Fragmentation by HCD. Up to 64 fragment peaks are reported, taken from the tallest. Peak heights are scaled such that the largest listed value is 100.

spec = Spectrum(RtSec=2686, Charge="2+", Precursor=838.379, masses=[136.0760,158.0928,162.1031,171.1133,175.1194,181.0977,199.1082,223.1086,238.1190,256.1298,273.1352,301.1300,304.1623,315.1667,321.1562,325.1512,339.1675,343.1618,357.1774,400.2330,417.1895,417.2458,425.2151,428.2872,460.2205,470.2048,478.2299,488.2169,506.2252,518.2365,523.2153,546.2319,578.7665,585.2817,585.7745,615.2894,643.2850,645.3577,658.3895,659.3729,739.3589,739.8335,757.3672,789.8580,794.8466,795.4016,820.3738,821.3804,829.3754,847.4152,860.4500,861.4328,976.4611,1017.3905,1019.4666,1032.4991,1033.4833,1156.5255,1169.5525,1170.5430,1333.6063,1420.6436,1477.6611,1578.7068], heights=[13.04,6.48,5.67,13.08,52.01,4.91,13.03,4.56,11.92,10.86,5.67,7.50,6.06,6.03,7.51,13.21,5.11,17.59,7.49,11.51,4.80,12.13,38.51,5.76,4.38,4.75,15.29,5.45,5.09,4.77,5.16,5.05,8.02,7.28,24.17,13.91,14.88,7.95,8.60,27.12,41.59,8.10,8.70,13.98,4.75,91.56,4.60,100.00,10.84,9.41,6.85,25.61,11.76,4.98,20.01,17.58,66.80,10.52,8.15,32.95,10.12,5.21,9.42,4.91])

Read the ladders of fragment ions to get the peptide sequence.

The precursor sits at m/z 838.379 with charge 2+, so the neutral mass is 1674.743 Da.

y series from the C-terminal end, starting value H2O + H+ (19.018):
y1 175.1194: +156.1016 = R
y2 304.1623: +129.0429 = E
y3 417.2458: +113.0835 = L/I
y5 659.3729: +242.1271 = possibly E + L/I, or K + N
y7 861.4328: +202.0599 = possibly A + M, or D + S
y8 976.4611: +115.0283 = D
y9 1033.4833: +57.0222 = G
y10 1170.5430: +137.0597 = H
y11 1333.6063: +163.0633 = Y
y12 1420.6436: +87.0373 = S
y13 1477.6611: +57.0175 = G
y14 1578.7068: +101.0457 = T
Between the last y ion and the whole peptide (MH+): 97.04 = P

Start at 1.007 (a proton) and follow the b series from the N-terminus:
b2 199.1082: +198.1009 = possibly P + T
b3 256.1298: +57.0216 = G
b4 343.1618: +87.0320 = S
b5 506.2252: +163.0634 = Y
b6 643.2850: +137.0598 = H
b? 1017.3905: +374.1055 = a gap that this step does not resolve

Sequence with mass gaps: PTGSYHGD<gap 202.0599><gap 242.1271>LER. I and L are not distinguished.

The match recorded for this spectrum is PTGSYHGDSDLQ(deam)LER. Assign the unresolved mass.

Gap 202.0599 -> SD (202.059)
Gap 242.1271 -> LQ(deam) (242.127)
Whole peptide: calculated 1674.749 Da, measured 1674.743.

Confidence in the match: 0.99
Marked peaks:
* 136.0760 = Imm-Y
* 158.0928 = y1-NH3
* 171.1133 = a2
* 175.1194 = y1
* 181.0977 = b2-H2O
* 199.1082 = b2
* 238.1190 = b3-H2O
* 256.1298 = b3
* 273.1352 = int YH-CO
* 301.1300 = int YH
* 304.1623 = y2
* 315.1667 = a4
* 325.1512 = b4-H2O
* 343.1618 = b4
* 417.2458 = y3
* 478.2299 = a5
* 488.2169 = b5-H2O
* 506.2252 = b5
* 585.7745 = y10++
* 615.2894 = a6
* 643.2850 = b6
* 659.3729 = y5
* 757.3672 = y6-NH3
* 789.8580 = y14++
* 829.3754 = p-H2O++
* 861.4328 = y7
* 976.4611 = y8
* 1017.3905 = b10
* 1033.4833 = y9
* 1170.5430 = y10
* 1333.6063 = y11
* 1420.6436 = y12
* 1477.6611 = y13
* 1578.7068 = y14